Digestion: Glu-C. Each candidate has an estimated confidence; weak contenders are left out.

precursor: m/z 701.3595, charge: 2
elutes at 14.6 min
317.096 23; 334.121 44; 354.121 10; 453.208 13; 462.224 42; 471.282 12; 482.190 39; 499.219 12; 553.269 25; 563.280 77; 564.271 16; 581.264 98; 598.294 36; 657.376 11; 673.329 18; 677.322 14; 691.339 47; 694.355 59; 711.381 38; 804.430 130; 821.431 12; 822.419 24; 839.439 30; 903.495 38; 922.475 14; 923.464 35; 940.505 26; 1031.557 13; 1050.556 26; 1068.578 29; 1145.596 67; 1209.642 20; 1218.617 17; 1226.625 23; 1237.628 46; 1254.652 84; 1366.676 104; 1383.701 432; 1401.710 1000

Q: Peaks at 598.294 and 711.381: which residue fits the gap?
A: With a residue mass of 113.084, leucine or isoleucine (L/I) matches the gap of 113.087.

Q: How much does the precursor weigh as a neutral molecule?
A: M = (m/z − 1.00728) × 2 = 1400.704 Da.

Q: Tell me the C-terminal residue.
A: The residue is glutamate (E).

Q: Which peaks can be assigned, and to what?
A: precursor (1401.710); y6 (804.430); b5-NH3 (581.264); b10 (1254.652); y4 (563.280); y9 (1145.596); b6-NH3 (694.355); y5 (691.339); b10-NH3 (1237.628); b4-NH3 (482.190); y7 (903.495); b6 (711.381); b5 (598.294); b8-NH3 (923.464); b7 (839.439); b9 (1068.578); b9-H2O (1050.556); b7-NH3 (822.419); y5-H2O (673.329); b8-H2O (922.475); y8 (1031.557); b7-H2O (821.431); b4 (499.219)

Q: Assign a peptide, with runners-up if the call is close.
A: QQNQVLQTKWE
Match probability: 0.99